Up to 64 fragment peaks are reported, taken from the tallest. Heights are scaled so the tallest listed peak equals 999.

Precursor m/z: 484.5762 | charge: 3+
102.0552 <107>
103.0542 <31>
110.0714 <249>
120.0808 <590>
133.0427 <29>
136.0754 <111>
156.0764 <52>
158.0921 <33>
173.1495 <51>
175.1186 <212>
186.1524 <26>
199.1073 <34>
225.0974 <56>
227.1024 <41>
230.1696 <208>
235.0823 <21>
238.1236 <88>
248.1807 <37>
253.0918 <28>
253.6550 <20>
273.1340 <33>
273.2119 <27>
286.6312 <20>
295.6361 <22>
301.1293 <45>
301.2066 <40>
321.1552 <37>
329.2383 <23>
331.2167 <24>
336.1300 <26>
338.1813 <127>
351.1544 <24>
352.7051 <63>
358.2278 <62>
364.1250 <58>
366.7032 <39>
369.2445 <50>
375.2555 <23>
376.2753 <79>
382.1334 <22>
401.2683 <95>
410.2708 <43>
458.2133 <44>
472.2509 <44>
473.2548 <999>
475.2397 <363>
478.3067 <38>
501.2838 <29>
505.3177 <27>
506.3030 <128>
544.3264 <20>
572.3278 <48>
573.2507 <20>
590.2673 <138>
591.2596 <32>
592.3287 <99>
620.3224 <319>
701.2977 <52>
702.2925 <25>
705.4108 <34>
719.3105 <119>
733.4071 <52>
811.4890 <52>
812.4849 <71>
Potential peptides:
1. (tmt)-AGDFLEN(deam)HYR [99%]
Modified residues: a TMT 6/10/11-plex tag on the N-terminus and deamidation on N7
Error: +1.6 ppm
Intensity explained: 76%
Residues whose order the peaks leave open: none
Annotation:
102.0552	imm E
110.0714	imm H
120.0808	imm F
136.0754	imm Y
158.0921	y1-NH3
175.1186	y1
225.0974	int(N(deam)H-CO)
230.1696	whole tag
238.1236	y3^2+
253.0918	int(N(deam)H)
273.1340	int(HY-CO)
273.2119	a1
295.6361	y4^2+
301.1293	int(HY)
301.2066	b1
321.1552	y2-NH3
338.1813	y2
351.1544	y5-H2O^2+
358.2278	b2
364.1250	int(EN(deam)H-H2O)
382.1334	int(EN(deam)H)
458.2133	y3-NH3
473.2548	b3
475.2397	y3
590.2673	y4
592.3287	a4
620.3224	b4
701.2977	y5-H2O
705.4108	a5
719.3105	y5
733.4071	b5

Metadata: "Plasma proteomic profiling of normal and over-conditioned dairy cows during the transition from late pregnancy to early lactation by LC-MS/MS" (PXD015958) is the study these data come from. The sample was obtained from Bos taurus. Conditions of this sample: strain: Holstein; material: blood plasma. Proteins were proteolysed with trypsin. Acquisition instrument: Q Exactive Plus.